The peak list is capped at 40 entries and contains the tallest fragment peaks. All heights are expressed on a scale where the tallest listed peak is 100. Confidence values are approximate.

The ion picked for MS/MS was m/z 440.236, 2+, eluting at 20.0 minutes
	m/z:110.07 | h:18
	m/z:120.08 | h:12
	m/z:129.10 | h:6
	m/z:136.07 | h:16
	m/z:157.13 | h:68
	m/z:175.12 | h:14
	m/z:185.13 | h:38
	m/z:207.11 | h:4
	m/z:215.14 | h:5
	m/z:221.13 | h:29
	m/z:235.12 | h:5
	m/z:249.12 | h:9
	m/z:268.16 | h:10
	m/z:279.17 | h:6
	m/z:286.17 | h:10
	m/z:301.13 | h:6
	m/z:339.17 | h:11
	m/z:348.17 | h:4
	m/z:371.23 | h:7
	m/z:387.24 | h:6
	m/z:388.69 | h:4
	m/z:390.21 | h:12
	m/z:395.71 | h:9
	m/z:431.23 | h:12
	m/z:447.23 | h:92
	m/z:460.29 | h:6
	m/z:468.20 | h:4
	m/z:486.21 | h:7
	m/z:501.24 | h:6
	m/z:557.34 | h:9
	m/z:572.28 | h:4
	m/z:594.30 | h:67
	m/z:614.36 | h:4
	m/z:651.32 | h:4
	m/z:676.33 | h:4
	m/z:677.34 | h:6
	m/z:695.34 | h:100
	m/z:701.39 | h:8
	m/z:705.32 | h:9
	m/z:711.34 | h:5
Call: IATFWNK
Assignment confidence: 0.50
Measured neutral mass: 878.457 Da
Peaks accounted for:
695.34	y5
447.23	y3
157.13	a2
594.30	y4
185.13	b2
221.13	int TF-CO
431.23	prec-H2O++
120.08	imm F
339.17	y5-H2O++
268.16	b3-H2O
286.17	b3
249.12	int TF
129.10	y1-H2O
677.34	y5-H2O
301.13	int WN
348.17	y5++

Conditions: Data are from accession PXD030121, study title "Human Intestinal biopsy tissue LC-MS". Sample origin: Homo sapiens. Sample details: material: colon biopsy tissue; clinical group: severe ulcerative colitis; treatment: none (no infliximab history). Proteolysis: trypsin. Instrument: Orbitrap Exploris 480; fragmentation: HCD.